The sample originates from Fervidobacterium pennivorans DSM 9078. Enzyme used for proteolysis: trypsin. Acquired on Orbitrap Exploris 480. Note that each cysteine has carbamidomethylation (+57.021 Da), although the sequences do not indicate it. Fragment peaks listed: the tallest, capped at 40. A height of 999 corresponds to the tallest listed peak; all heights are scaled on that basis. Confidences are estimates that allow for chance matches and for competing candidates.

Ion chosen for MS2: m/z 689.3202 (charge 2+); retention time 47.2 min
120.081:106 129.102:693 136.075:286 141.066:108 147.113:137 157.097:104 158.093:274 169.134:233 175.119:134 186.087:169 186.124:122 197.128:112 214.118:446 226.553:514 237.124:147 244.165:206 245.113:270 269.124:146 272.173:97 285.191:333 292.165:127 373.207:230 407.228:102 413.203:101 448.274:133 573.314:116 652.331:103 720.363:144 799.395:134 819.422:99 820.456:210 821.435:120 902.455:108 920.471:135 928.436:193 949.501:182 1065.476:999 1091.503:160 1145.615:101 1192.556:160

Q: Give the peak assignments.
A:
mz,ion
147.11,y1 +K
244.17,y2 +P
407.23,y3 +Y
652.33,y6 +SGT
799.40,y7 +F
928.44,y8 +E
1091.50,y9 +Y
1192.56,y10 +T
186.09,b2 +NA
129.10,y1-H2O
269.12,b3-H2O
158.09,a2
120.08,imm F
136.08,imm Y

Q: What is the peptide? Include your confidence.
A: NATYEFSGTYPK (99%)

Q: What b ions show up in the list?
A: b2.

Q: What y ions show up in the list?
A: y1, y2, y3, y6, y7, y8, y9 and y10.